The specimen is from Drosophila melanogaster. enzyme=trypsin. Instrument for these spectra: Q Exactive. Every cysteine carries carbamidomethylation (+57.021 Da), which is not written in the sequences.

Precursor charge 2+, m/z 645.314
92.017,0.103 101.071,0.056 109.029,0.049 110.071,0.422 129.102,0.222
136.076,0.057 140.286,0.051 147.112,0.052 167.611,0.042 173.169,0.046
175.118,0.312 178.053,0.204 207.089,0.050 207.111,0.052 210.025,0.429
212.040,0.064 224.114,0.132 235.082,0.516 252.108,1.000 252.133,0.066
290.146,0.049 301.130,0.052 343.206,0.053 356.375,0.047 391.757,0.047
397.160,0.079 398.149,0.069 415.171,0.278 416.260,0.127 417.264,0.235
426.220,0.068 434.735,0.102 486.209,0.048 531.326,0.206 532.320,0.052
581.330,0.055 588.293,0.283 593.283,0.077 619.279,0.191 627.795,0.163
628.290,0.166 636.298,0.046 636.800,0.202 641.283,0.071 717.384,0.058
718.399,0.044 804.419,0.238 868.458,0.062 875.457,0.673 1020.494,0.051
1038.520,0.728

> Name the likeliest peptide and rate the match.
* NHYASADIKDR: high

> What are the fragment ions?
110.071 is H immonium; 136.076 is Y immonium; 175.118 is y1; 224.114 is a2; 235.082 is b2-NH3; 252.108 is b2; 290.146 is y2; 301.130 is int HY; 397.160 is b3-H2O; 398.149 is b3-NH3; 415.171 is b3; 486.209 is b4; 531.326 is y4; 588.293 is y10^2+; 636.800 is p-NH3^2+; 717.384 is y6; 804.419 is y7; 875.457 is y8; 1038.520 is y9

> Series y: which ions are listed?
y1, y2, y4, y6, y7, y8, y9 and y10.

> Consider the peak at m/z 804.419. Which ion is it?
mz=804.419; ion=y7; description=the last 7 residues (SADIKDR), charge 1+